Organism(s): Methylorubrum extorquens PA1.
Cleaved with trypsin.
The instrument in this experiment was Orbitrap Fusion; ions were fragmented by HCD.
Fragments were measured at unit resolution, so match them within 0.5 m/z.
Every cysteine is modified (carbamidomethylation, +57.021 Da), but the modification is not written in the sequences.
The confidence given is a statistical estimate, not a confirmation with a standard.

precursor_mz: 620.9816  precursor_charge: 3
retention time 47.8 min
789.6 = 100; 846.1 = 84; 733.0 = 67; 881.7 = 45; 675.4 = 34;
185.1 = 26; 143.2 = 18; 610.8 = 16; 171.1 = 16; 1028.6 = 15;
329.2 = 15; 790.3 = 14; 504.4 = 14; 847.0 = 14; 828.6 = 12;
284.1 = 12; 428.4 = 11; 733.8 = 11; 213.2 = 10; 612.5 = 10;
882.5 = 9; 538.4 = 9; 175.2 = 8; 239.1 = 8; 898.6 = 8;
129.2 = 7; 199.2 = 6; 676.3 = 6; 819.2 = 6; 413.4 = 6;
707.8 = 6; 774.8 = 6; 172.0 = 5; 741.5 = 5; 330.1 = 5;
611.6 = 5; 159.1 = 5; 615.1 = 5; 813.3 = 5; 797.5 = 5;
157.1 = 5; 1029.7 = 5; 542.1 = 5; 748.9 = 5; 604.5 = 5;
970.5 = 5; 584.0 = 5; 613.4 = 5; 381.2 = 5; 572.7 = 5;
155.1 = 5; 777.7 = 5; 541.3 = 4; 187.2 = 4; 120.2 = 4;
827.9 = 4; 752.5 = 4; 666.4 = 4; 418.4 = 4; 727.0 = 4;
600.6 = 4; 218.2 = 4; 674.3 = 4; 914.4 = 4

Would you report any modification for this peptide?
Nope.

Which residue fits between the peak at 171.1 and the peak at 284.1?
With a residue mass of 113.1, leucine or isoleucine (L/I) matches the gap of 113.0.

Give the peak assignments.
y1+ +R	175.2
y4+ +TVE	504.4
y11++	610.8
y12++ +E	675.4
y13++ +D	733.0
y14++ +L	789.6
y15++ +I	846.1
y16++ +A	881.7
b2+ +VA	171.1
b3+ +I	284.1
y1-H2O+	157.1
a2+	143.2

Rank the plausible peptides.
VAILDEARESTGDTVER 99%

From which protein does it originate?
DNA topoisomerase 4 subunit B (parE, A0AAX3WA19), residues 642 to 658.

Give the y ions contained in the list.
y1, y4, y11, y12, y13, y14, y15 and y16.

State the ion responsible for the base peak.
The ion observed at m/z 789.6 is y14++. It represents the last 14 residues (LDEARESTGDTVER), charge 2+.

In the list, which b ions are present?
b2 and b3.